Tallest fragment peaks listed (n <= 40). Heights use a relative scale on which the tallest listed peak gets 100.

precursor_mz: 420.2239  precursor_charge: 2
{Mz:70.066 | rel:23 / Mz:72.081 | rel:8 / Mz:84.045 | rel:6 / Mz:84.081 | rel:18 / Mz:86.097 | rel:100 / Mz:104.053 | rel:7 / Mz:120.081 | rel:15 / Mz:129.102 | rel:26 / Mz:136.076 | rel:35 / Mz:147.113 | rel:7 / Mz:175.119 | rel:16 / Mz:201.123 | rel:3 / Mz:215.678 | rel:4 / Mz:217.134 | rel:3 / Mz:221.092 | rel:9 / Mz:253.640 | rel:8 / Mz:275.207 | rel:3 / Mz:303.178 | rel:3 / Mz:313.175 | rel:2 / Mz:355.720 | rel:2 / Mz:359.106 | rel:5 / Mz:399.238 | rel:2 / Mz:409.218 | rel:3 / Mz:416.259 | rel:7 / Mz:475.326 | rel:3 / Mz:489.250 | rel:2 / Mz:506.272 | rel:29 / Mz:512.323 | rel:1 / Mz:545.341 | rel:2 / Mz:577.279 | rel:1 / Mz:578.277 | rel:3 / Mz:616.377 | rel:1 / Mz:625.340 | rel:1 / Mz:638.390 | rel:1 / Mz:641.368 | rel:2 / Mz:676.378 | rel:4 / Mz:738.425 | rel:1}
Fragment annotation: 70.066 is imm P, 86.097 is imm L/I, 120.081 is imm F, 136.076 is imm Y, 175.119 is y1, 221.092 is b2, 253.640 is y4^2, 409.218 is y3, 489.250 is y4-NH3, 506.272 is y4, 676.378 is y6
Call: YGIPFSR (95%)
Explained intensity: 67% | Cleavages seen: 5 of 6 | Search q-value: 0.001 | Source protein: Lysine-specific demethylase 4B (Kdm4b, Q91VY5) | Location: 254-260 | Organism: Mus musculus | Measured neutral mass: 838.433 Da

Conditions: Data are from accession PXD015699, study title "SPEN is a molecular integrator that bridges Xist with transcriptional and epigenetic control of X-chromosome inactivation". In terms of species, the sample is from Mus musculus. Experimental condition: material: nuclear extract; extract: GFP-trap immunoprecipitate. Proteins were cut into peptides with trypsin. Data were collected with HCD fragmentation on Q Exactive HF-X.